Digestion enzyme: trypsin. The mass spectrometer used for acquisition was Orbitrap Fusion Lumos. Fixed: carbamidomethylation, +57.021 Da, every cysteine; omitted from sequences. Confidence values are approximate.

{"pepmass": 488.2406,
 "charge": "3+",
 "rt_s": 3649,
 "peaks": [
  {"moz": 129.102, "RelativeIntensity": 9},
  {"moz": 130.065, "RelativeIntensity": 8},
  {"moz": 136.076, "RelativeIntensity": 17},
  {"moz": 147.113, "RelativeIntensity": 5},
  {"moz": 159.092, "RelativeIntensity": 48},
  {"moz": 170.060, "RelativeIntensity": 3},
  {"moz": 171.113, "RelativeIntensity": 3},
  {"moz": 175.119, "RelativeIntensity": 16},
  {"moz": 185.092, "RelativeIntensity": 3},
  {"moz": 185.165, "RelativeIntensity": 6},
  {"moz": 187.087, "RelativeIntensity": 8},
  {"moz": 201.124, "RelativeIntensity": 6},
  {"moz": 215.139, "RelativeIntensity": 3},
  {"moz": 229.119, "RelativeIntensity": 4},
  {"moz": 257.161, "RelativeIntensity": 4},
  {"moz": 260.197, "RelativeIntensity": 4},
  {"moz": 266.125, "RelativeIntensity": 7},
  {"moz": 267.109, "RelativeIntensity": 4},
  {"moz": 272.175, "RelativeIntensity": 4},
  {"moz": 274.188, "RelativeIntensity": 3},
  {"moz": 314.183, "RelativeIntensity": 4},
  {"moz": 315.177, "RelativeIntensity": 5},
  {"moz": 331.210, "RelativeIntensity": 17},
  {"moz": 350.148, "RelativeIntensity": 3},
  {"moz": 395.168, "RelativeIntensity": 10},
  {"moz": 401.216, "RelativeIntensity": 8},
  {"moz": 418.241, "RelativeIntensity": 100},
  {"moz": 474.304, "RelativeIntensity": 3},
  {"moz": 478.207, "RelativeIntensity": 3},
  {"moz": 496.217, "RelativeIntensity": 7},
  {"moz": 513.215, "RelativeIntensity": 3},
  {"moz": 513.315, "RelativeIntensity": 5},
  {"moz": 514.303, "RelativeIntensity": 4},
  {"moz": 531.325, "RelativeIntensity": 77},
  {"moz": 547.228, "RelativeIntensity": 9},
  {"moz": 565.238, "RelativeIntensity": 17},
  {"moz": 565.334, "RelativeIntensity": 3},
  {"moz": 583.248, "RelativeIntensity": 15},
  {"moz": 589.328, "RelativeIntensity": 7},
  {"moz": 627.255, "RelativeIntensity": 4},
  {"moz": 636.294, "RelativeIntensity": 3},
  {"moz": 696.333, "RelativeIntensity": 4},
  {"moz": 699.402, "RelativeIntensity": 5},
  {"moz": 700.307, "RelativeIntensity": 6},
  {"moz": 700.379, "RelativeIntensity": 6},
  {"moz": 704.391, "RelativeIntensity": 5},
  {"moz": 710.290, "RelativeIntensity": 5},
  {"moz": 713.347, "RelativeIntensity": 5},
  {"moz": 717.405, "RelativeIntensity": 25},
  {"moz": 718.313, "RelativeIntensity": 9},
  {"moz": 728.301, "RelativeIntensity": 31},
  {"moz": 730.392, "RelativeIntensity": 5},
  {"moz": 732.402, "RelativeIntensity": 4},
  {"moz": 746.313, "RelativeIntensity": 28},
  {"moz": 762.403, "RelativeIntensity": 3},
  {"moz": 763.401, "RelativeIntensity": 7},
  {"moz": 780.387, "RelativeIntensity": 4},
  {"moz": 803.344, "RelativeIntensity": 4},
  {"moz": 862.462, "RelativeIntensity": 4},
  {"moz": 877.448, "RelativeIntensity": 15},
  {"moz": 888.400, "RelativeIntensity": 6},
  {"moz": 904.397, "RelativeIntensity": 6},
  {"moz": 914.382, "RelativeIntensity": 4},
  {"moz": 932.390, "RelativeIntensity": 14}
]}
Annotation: y1 +R = 175.119, y2 +V = 274.188, y3 +G = 331.210, y4 +S = 418.241, y5 +L = 531.325, y6 +W = 717.405, b3 +AGH = 266.125, b4 +E = 395.168, b5 +T = 496.217, b6 +S = 583.248, b7 +Y = 746.313, b8 +W = 932.390, y2-NH3 = 257.161, y3-NH3 = 314.183, y4-NH3 = 401.216, y5-H2O = 513.315, y5-NH3 = 514.303, y6-H2O = 699.402, y6-NH3 = 700.379, y7-H2O = 862.462, b5-H2O = 478.207, b6-H2O = 565.238, b7-H2O = 728.301, b8-H2O = 914.382, a7 = 718.313, a8 = 904.397, internal LS = 201.124, internal HE = 267.109, internal YW = 350.148, Imm-Y = 136.076, Imm-W = 159.092
Proposed peptides:
1) AGHETSYWLSGVR | near certain, 99%
Modifications: none | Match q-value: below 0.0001 | Protein: C-type lectin domain-containing protein (g.38424, A0A1B6GDZ9) | Measured neutral mass: 1461.700 Da